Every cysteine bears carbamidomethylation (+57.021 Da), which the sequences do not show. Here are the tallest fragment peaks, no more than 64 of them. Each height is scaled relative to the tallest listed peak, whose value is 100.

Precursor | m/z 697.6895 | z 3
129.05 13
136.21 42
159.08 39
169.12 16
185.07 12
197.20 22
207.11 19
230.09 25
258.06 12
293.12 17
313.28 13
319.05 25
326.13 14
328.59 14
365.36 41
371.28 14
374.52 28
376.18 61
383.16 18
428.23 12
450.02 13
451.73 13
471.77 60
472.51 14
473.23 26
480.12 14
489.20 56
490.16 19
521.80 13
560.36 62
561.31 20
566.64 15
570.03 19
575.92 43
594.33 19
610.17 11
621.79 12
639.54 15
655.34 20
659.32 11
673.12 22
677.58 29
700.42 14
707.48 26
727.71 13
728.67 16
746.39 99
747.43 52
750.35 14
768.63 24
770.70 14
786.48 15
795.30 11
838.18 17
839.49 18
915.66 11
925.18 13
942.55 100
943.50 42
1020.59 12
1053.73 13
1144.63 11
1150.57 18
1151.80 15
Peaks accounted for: 319.05 is y3, 376.18 is y4, 489.20 is y5, 560.36 is y6, 746.39 is y7, 942.55 is y9, 471.77 is y9++, 129.05 is b2, 230.09 is b3, 473.23 is b6, 786.48 is b9, 1020.59 is b11, 655.34 is b8-H2O, 136.21 is immonium Y, 159.08 is immonium W, 490.16 is y5 M+1, 561.31 is y6 M+1, 747.43 is y7 M+1, 943.50 is y9 M+1
Sequence: GATGADTVIAYEPVWAIGSGR (0.99)
Elemental formula: C93H143N25O30; Precursor mass error: +1.6 ppm; Explained intensity: 51%; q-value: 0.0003; From protein: Triosephosphate isomerase (tpiA, A0A1S1P1P8); Protein positions: 159-179; Observed mass: 2090.047 Da; Order not fixed by the main ion series: G1-A2, G4-D6, T7-I9, A10-Y11, P13-V14, S19-R21

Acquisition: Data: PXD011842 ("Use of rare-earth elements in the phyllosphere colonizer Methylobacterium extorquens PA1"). The biological source of the sample is Methylorubrum extorquens PA1. The sample: strain: PA1; material: bacterial cells. Proteolytic enzyme: trypsin. The fragmentation method was HCD, and the measurements were made on Orbitrap Fusion. Fragment tolerance: 0.5 m/z.